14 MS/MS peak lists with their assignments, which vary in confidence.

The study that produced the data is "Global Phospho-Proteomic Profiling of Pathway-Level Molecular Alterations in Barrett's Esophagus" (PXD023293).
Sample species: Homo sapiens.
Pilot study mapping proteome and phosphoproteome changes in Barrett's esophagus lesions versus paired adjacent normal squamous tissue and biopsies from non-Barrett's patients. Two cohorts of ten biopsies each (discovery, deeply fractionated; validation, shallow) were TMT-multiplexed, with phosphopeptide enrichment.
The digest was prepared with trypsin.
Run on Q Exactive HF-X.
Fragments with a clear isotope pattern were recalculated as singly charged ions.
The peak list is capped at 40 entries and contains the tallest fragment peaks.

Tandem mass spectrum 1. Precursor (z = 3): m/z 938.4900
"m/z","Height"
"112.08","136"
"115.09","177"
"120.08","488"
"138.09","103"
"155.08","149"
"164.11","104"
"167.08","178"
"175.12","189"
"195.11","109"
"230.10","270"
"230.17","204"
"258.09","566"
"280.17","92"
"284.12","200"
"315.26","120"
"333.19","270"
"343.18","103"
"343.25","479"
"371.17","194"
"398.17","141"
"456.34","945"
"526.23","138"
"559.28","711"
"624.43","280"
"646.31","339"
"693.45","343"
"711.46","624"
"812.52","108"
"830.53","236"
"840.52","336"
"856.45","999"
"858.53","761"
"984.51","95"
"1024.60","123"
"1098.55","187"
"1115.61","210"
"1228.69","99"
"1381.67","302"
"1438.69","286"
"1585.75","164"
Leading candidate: [+229.1629]-LLPASFPC[+57.0215]IFGPGENQPLSPEASR (99%)
Calculated mass: 2812.4421 Da
Precursor mass error: +2.2 ppm
Protein match: 5-oxoprolinase (OPLAH, O14841)
Fragment assignments:
175.12,y1
333.19,y3
559.28,y5
646.31,y6
856.45,y8
984.51,y9
1098.55,y10
1381.67,y13
1438.69,y14
1585.75,y15
343.25,b1
456.34,b2
624.43,b4
711.46,b5
858.53,b6
1115.61,b8
1228.69,b9
693.45,b5-H2O
840.52,b6-H2O
315.26,a1
830.53,a6
155.08,int GP
230.10,int PC[+57.0215]-CO
258.09,int PC[+57.0215]
284.12,int PGE
371.17,int PC[+57.0215]I
398.17,int PGEN
526.23,int PGENQ
120.08,imm. F
230.17,intact tag

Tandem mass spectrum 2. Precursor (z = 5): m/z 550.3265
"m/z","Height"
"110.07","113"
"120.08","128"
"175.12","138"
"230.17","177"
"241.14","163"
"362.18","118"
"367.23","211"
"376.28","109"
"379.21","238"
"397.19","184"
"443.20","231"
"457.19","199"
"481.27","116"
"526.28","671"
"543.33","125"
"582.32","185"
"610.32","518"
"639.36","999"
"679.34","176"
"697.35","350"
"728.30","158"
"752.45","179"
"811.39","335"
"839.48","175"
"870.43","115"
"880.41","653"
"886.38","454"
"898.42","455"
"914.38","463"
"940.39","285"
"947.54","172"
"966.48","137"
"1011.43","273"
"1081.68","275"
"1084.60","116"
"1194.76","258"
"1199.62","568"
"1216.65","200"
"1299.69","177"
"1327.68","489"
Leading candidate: [+229.1629]-C[+57.0215]K[+229.1629]AEHDQLLLNYAK[+229.1629]K[+229.1629] (99%)
Calculated mass: 2746.5975 Da
Precursor mass error: -0.5 ppm
Protein match: Lamin-B1 (LMNB1, P20700)
Fragment assignments:
376.28,y1
1081.68,y5
1194.76,y6
947.54,b4
1084.60,b5
1199.62,b6
1327.68,b7
1299.69,a7
110.07,imm. H
230.17,intact tag

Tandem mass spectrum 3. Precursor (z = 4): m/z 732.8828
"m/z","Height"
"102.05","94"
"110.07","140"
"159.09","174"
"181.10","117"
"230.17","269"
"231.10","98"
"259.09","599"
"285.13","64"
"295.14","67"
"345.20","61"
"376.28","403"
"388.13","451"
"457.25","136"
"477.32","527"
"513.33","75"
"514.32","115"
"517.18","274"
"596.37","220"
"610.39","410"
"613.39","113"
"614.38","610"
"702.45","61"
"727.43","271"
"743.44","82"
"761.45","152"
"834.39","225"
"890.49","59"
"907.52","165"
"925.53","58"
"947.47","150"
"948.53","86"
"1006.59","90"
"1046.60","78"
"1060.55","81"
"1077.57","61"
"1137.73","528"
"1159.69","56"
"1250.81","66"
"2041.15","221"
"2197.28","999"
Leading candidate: [+229.1629]-VNAVNPTVVMTSMGQATWSDPHK[+229.1629] (90%)
Calculated mass: 2927.5039 Da
Precursor mass error: -0.6 ppm
Protein match: L-xylulose reductase (DCXR, Q7Z4W1)
Fragment assignments:
376.28,y1
513.33,y2
610.39,y3
514.32,b3
613.39,b4
727.43,b5
925.53,b7
907.52,b7-H2O
1006.59,b8-H2O
110.07,imm. H
159.09,imm. W
230.17,intact tag

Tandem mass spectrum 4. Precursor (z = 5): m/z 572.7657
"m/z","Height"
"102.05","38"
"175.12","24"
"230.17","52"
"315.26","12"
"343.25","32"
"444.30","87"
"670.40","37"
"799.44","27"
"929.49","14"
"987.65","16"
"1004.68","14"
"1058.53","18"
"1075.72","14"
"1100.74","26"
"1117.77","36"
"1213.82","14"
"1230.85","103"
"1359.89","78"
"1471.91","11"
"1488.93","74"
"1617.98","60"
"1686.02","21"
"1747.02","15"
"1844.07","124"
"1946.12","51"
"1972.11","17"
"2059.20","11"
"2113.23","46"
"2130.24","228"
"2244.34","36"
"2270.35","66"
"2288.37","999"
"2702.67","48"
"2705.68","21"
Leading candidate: [+229.1629]-GK[+229.1629]GPLK[+229.1629]NTSDVISAAK[+229.1629]K[+229.1629] (60%); or something else (40%)
Fragment assignments:
1075.72,y6
1686.02,b10
230.17,intact tag

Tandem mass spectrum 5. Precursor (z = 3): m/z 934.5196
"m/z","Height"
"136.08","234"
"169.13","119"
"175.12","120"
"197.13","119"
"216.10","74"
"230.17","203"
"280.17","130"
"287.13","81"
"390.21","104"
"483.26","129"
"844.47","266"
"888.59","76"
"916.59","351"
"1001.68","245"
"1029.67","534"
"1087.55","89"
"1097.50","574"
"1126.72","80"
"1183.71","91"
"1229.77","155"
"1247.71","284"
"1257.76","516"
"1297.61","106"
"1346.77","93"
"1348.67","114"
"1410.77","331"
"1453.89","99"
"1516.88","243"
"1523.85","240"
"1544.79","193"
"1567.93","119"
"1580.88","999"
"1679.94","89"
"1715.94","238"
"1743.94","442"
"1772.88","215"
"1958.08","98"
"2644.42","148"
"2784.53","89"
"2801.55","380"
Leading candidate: [+229.1629]-ELSK[+229.1629]IPMPVNFNEPLSMLQR (90%)
Calculated mass: 2800.5385 Da
Precursor mass error: -0.6 ppm
Protein match: Oxysterol-binding protein 1 (OSBP, P22059)
Fragment assignments:
175.12,y1
844.47,y7
1087.55,y9
1348.67,y11
1544.79,y13
1772.88,y15
916.59,b4
1029.67,b5
1126.72,b6
1257.76,b7
1453.89,b9
1567.93,b10
1958.08,b13
888.59,a4
1001.68,a5
1229.77,a7
2801.55,prec
230.17,intact tag

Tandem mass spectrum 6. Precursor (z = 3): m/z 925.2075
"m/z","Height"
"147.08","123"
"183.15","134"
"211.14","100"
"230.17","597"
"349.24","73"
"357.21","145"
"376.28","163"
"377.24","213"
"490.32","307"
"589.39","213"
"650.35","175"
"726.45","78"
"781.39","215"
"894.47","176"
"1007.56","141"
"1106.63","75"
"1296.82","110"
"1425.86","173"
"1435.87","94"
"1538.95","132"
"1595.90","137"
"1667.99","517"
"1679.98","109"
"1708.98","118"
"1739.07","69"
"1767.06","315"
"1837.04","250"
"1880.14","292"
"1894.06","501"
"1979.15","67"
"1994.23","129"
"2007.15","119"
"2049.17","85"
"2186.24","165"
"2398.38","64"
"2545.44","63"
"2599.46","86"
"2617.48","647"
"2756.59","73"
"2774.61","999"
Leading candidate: [+229.1629]-FLVHNVK[+229.1629]ELEVLLMC[+57.0215]NK[+229.1629] (99%)
Calculated mass: 2772.6003 Da
Precursor mass error: +0.1 ppm
Protein match: Large ribosomal subunit protein eL32 (RPL32, P62910)
Fragment assignments:
376.28,y1
650.35,y3
781.39,y4
894.47,y5
1007.56,y6
1106.63,y7
377.24,b1
490.32,b2
589.39,b3
726.45,b4
1296.82,b7
1425.86,b8
1538.95,b9
1667.99,b10
1767.06,b11
1880.14,b12
349.24,a1
1739.07,a11
230.17,intact tag

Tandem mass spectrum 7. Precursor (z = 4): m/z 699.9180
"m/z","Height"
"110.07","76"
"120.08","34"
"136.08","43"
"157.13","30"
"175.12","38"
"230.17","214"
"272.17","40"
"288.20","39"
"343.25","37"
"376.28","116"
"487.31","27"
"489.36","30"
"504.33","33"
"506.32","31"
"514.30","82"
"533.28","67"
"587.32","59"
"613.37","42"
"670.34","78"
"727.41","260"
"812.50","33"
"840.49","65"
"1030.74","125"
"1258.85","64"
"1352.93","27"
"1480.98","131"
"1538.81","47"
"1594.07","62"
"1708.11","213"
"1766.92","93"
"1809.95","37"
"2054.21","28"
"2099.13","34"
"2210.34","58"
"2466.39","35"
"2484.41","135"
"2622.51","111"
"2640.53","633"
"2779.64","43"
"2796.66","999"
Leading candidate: [+229.1629]-LEDTYTNK[+229.1629]DLDK[+229.1629]ALLK[+229.1629] (90%)
Calculated mass: 2795.6456 Da
Precursor mass error: -1.0 ppm
Protein match: Hydroxymethylglutaryl-CoA synthase, mitochondrial (HMGCS2, P54868)
Fragment assignments:
376.28,y1
489.36,y2
1030.74,y5
1258.85,y7
2210.34,y13
343.25,b1
587.32,b3
1538.81,b9
1766.92,b11
2796.66,prec
136.08,imm. Y
230.17,intact tag

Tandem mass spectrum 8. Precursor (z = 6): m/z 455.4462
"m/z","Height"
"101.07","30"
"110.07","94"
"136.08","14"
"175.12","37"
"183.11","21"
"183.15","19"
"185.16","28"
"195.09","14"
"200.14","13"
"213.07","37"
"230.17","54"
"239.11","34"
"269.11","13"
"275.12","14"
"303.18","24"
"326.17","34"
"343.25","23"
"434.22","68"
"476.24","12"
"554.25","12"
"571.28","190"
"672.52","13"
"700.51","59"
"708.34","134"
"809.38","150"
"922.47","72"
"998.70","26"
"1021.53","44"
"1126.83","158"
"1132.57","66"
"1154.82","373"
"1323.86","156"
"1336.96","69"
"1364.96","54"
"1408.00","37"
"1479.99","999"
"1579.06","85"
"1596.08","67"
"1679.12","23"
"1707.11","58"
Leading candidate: [+229.1629]-LK[+229.1629]PK[+229.1629]PIDVQVITHHMQR (99%)
Calculated mass: 2726.6350 Da
Precursor mass error: -0.5 ppm
Protein match: Actin-related protein 3 (ACTR3, P61158)
Fragment assignments:
175.12,y1
303.18,y2
434.22,y3
571.28,y4
708.34,y5
809.38,y6
922.47,y7
1021.53,y8
343.25,b1
700.51,b2
1154.82,b4
1364.96,b6
1479.99,b7
1579.06,b8
1707.11,b9
554.25,y4-NH3
1132.57,y9-NH3
672.52,a2
1126.83,a4
1336.96,a6
1679.12,a9
239.11,int TH
269.11,int HM
275.12,int HH
326.17,int PID
101.07,imm. Q
110.07,imm. H
230.17,intact tag

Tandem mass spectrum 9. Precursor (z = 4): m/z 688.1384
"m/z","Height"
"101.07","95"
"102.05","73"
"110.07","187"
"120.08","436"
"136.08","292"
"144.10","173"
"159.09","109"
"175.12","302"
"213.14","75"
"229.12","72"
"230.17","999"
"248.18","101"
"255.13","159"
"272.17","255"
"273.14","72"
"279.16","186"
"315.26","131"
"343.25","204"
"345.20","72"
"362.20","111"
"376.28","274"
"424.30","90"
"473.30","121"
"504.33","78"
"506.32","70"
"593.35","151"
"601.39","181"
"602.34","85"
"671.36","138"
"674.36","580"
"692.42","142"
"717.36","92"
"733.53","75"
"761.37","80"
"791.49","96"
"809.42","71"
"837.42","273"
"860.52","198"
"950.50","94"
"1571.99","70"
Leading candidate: [+229.1629]-LYSVVFQEIC[+57.0215]NRYDK[+229.1629]K[+229.1629] (90%)
Calculated mass: 2748.5241 Da
Precursor mass error: +0.1 ppm
Protein match: Pseudouridine-5'-phosphatase (PUDP, Q08623)
Fragment assignments:
376.28,y1
733.53,y2
343.25,b1
506.32,b2
593.35,b3
692.42,b4
791.49,b5
315.26,a1
101.07,imm. Q
102.05,imm. E
120.08,imm. F
136.08,imm. Y
230.17,intact tag

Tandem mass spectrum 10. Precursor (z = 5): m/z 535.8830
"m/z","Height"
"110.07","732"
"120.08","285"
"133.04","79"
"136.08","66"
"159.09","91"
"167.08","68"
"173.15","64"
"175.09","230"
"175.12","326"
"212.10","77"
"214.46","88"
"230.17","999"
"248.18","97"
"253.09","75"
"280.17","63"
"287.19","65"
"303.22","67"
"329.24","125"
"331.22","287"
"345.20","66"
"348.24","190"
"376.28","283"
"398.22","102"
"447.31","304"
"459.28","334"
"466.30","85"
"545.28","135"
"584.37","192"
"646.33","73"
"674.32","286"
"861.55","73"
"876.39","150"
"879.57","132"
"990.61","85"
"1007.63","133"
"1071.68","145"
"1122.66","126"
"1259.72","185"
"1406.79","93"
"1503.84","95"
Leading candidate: [+229.1629]-TQPNLDNC[+57.0215]PFHDQPHLK[+229.1629]R (99%)
Calculated mass: 2674.3804 Da
Precursor mass error: -0.7 ppm
Protein match: Cystatin-C (CST3, P01034)
Fragment assignments:
175.12,y1
879.57,y5
1007.63,y6
1122.66,y7
1259.72,y8
1406.79,y9
1503.84,y10
331.22,b1
459.28,b2
990.61,y6-NH3
303.22,a1
212.10,int PN
253.09,int HD
110.07,imm. H
120.08,imm. F
133.04,imm. C(cam)
230.17,intact tag

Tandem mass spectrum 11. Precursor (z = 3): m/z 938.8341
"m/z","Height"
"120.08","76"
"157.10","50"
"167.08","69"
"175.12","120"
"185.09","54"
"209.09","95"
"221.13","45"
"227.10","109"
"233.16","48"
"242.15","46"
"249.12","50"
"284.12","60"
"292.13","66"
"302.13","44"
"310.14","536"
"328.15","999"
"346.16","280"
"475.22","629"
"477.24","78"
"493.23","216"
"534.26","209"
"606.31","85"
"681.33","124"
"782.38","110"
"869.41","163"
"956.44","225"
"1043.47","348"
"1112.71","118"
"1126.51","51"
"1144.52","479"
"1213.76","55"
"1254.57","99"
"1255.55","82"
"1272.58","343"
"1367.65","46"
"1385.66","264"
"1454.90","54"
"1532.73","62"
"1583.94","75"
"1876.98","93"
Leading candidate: [+229.1629]-VK[+229.1629]LPTDTLQELLDM[+15.9949]HAAC[+57.0215]ER (90%)
Calculated mass: 2813.4821 Da
Precursor mass error: -0.6 ppm
Protein match: Guanylate-binding protein 6 (GBP6, Q6ZN66)
Fragment assignments:
175.12,y1
1112.71,b6
1213.76,b7
1454.90,b9
1583.94,b10

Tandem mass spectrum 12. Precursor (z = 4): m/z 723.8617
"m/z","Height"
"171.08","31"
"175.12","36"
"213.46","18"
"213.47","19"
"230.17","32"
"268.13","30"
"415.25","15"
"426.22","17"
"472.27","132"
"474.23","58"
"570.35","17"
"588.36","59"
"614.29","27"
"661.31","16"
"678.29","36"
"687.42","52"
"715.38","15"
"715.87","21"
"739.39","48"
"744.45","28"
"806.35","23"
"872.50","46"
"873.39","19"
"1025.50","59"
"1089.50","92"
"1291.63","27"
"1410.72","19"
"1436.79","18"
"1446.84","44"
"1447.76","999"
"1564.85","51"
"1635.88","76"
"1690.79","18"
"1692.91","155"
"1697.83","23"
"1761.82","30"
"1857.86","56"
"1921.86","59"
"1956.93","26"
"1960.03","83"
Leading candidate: [+229.1629]-VGTTVGQVC[+57.0215]ATDK[+229.1629]DEPDTM[+15.9949]HTR (90%)
Calculated mass: 2891.4159 Da
Precursor mass error: +0.6 ppm
Protein match: Desmocollin-2 (DSC2, Q02487)
Fragment assignments:
175.12,y1
661.31,y5
873.39,y7
1690.79,y12
1761.82,y13
1921.86,y14
588.36,b4
687.42,b5
744.45,b6
872.50,b7
1410.72,y10-CH4SO
1697.83,y13-CH4SO
1857.86,y14-CH4SO
1956.93,y15-CH4SO
570.35,b4-H2O
230.17,intact tag

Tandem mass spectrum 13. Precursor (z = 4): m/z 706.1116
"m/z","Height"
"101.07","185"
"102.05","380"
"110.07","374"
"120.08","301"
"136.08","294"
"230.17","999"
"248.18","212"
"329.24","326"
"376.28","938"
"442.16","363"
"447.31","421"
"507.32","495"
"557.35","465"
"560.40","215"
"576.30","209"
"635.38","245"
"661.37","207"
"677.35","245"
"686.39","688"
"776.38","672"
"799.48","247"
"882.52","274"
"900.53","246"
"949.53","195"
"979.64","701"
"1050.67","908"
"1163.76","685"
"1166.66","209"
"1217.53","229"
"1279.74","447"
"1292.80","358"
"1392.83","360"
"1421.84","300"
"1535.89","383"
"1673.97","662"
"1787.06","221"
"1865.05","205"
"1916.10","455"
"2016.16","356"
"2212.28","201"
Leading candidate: [+229.1629]-VSC[+57.0215]EAPGDGDPFQGLLSGVAQMK[+229.1629] (90%)
Calculated mass: 2820.4192 Da
Precursor mass error: -0.7 ppm
Protein match: EKC/KEOPS complex subunit GON7 (GON7, Q9BXV9)
Fragment assignments:
376.28,y1
507.32,y2
635.38,y3
949.53,y7
329.24,b1
576.30,b3
776.38,b5
1217.53,b10
442.16,int PGDGD
101.07,imm. Q
102.05,imm. E
120.08,imm. F
230.17,intact tag

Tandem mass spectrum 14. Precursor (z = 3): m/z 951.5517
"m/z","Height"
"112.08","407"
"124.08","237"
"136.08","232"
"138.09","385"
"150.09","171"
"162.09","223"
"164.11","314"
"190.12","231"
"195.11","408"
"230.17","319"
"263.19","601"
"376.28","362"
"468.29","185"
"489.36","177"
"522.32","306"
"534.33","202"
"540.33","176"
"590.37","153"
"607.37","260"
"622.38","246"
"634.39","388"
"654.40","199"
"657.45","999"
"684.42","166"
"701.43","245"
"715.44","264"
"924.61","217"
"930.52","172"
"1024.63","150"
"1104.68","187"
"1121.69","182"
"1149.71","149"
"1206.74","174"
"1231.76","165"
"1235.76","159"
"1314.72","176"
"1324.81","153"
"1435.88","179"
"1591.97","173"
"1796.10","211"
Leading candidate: [+229.1629]-IVSWSQVGVEPSIM[+15.9949]GIGPIPAIK[+229.1629] (90%)
Calculated mass: 2851.6287 Da
Precursor mass error: +1.6 ppm
Protein match: Acetyl-CoA acetyltransferase, cytosolic (ACAT2, Q9BWD1)
Fragment assignments:
376.28,y1
489.36,y2
657.45,y4
924.61,y7
715.44,b4
930.52,b6
1314.72,b10
230.17,intact tag